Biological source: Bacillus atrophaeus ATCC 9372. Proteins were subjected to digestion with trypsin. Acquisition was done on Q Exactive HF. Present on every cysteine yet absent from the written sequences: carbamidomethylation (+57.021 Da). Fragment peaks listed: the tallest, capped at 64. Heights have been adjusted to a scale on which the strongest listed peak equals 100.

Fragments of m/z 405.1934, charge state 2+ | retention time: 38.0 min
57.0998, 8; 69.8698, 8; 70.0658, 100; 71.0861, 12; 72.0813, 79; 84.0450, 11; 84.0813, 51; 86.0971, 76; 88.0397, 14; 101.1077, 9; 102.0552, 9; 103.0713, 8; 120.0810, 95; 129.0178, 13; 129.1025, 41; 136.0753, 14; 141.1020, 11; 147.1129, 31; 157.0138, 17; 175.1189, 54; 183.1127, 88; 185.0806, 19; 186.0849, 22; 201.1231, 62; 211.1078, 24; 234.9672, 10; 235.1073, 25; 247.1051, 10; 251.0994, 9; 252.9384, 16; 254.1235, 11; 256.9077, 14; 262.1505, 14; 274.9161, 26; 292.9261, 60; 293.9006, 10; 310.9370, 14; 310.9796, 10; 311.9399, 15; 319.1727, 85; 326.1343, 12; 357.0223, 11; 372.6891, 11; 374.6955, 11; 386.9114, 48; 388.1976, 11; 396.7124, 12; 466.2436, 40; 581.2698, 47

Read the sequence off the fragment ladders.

At charge 2+, a precursor m/z of 405.1934 gives a neutral mass of 808.372 Da.

We read the y series from the C-terminus, starting from water plus a proton (19.018):
y1 175.1189: +156.1011 = R
y2 262.1505: +87.0316 = S
y3 319.1727: +57.0222 = G
y4 466.2436: +147.0709 = F
y5 581.2698: +115.0262 = D
Subtract the last y ion from the whole peptide (MH+): 228.11 = a gap that fits D + L/I, or E + V, or M + P (order open)

These singly charged ions give only part of the sequence: <228.11>DFGSR.

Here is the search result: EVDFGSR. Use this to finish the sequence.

The gap of 228.11 is EV, calculated 228.111.
The whole peptide comes to 808.372 Da, against 808.372 measured.

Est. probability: 99%
Annotated peaks:
- immonium V, 72.0813
- immonium E-H2O, 84.0450
- immonium D, 88.0397
- a1+, 102.0552
- immonium F, 120.0810
- y1+, 175.1189
- a2+, 201.1231
- b2-H2O+, 211.1078
- y2+, 262.1505
- y3+, 319.1727
- b3-H2O+, 326.1343
- y4+, 466.2436
- y5+, 581.2698